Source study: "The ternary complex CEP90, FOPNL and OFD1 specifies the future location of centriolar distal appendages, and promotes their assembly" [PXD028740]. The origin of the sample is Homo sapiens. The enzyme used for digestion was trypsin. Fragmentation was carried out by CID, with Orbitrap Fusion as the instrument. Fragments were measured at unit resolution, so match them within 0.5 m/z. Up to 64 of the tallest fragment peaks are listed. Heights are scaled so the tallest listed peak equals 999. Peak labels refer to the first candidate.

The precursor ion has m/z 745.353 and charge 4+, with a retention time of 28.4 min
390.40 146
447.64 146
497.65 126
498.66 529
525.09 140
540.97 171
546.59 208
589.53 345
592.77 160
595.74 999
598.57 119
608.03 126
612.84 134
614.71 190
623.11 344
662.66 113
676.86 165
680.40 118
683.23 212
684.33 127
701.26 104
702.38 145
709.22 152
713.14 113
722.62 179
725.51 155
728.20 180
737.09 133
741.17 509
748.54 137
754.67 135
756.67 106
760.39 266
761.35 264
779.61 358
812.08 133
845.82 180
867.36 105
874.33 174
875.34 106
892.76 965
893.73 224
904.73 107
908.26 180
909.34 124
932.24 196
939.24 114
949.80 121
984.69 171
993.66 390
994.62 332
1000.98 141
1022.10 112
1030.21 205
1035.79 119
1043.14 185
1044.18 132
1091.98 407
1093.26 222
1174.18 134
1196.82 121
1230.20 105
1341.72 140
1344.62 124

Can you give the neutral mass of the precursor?
The expression (m/z − 1.00728) × 4 evaluates to 2977.383 Da.

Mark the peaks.
595.74 y18+++ | 892.76 y18++ | 741.17 p-H2O++++ | 1091.98 y22++ | 993.66 y20++ or b9 | 779.61 y16++ | 1043.14 y21++ | 728.20 y22+++ | 908.26 y27+++ | 722.62 y15++ | 540.97 b10++ | 812.08 b15++ | 949.80 y19++ | 598.57 b11++ | 904.73 b17++ | 701.26 y6

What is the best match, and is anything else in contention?
QKPQM(ox)APPVSDPENSQGPAAGSSDEPGKR (99%)